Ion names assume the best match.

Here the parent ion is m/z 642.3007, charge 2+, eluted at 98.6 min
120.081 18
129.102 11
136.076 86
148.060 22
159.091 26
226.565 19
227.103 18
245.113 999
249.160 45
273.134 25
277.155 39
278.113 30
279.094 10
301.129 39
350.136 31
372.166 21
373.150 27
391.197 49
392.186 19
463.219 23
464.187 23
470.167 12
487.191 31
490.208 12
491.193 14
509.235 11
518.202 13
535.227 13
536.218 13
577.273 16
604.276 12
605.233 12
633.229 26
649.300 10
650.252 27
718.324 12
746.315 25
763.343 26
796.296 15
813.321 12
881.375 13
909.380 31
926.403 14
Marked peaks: 148.060 = y1 +E; 245.113 = y2 +P; 277.155 = b2 +IY; 391.197 = b3 +N; 577.273 = b4 +W; 763.343 = b6 +AD; 926.403 = b7 +Y; 227.103 = y2-H2O; 746.315 = b6-NH3; 909.380 = b7-NH3; 249.160 = a2; 273.134 = int. NW-CO; 278.113 = int. YN; 301.129 = int. NW; 350.136 = int. ADY; 372.166 = int. NWA; 373.150 = int. WAD; 463.219 = int. ADYI; 487.191 = int. NWAD; 535.227 = int. YNWA; 136.076 = imm(Y); 159.091 = imm(W)
Possible identities:
  IYNWADYIPE (prob. 0.99)
Formula: C62H82N12O18
Monoisotopic mass: 1282.5870 Da
Mass error: -0.1 ppm
Backbone bonds with an ion: 7 of 9
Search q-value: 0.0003
Protein match: Spermidine/putrescine ABC transporter substrate-binding protein (CBS1_06005, A0AAE5XCF3)
Measured neutral mass: 1282.587 Da

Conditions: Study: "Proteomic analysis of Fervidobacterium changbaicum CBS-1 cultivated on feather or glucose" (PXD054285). The sample was obtained from Fervidobacterium changbaicum. Recorded for this sample: strain: CBS-1; genome: CP026721. Digestion enzyme: trypsin. The mass spectrometer was Orbitrap Exploris 480.